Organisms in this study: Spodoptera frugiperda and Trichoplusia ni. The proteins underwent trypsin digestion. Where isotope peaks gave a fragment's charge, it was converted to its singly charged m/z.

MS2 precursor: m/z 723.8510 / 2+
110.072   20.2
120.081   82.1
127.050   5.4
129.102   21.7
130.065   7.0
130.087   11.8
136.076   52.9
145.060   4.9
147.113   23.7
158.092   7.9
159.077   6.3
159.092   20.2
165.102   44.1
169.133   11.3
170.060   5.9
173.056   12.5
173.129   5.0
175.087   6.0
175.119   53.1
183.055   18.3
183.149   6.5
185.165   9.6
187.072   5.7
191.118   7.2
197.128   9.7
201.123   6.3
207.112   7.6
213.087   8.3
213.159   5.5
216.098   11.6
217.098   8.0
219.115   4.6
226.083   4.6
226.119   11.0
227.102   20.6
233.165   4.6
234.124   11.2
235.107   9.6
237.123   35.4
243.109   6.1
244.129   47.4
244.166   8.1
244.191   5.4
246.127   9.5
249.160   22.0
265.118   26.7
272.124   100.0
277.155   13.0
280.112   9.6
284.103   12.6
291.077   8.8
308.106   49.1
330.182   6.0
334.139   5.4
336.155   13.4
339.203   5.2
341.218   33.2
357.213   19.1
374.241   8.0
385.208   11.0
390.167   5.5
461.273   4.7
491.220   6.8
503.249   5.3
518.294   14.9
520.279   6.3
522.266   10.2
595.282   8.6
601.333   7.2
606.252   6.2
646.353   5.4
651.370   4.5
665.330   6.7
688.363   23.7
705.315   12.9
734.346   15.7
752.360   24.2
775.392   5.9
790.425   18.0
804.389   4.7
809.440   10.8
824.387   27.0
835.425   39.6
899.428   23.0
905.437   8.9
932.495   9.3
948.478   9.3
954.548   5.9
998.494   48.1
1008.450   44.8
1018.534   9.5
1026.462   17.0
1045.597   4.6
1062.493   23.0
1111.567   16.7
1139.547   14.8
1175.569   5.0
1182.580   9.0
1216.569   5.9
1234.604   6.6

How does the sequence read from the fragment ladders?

The precursor appears at m/z 723.8510 with charge 2+; its neutral mass is 1445.687 Da.

y series, read from the C-terminus, starting from water plus a proton (19.018):
y1 147.113: +128.095 = K
y3 374.241: +227.128 = possibly A + R, or L/I + N, or Q + V (order not shown)
y4 461.273: +87.032 = S
y5 518.294: +57.021 = G
y6 665.330: +147.036 = M(+15.99)
y7 752.360: +87.030 = S
y8 899.428: +147.068 = F
y9 1062.493: +163.065 = Y
y10 1175.569: +113.076 = L/I
Last y ion to MH+: 271.13 = possibly D + R (order not shown)

b series | from N-terminus | start H+ (1.007):
b2 173.056: +172.049 = possibly D + G (order not shown)
b3 272.124: +99.068 = V
b4 385.208: +113.084 = L/I

From these steps alone: {172.049}VLYFSM[Oxidation]GS{227.128}K. Read L as L or I.

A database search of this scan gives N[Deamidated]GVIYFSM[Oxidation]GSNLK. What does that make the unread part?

- N[Deamidated]G: calculated 172.048, observed 172.049
- NL: calculated 227.127, observed 227.128
Its calculated mass is 1445.686 Da, and the precursor gives 1445.687.

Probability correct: 98%
Marked peaks:
imm F 120.081
y1-H2O 129.102
y1-NH3 130.087
imm Y 136.076
a2 145.060
y1 147.113
b2 173.056
a3 244.129
b3 272.124
y3-NH3 357.213
y3 374.241
b4 385.208
y4 461.273
y5 518.294
y6-CH4SO 601.333
y6 665.330
y7-CH4SO 688.363
y7-H2O 734.346
y7 752.360
y8 899.428
y9-CH4SO 998.494
y9 1062.493
y10 1175.569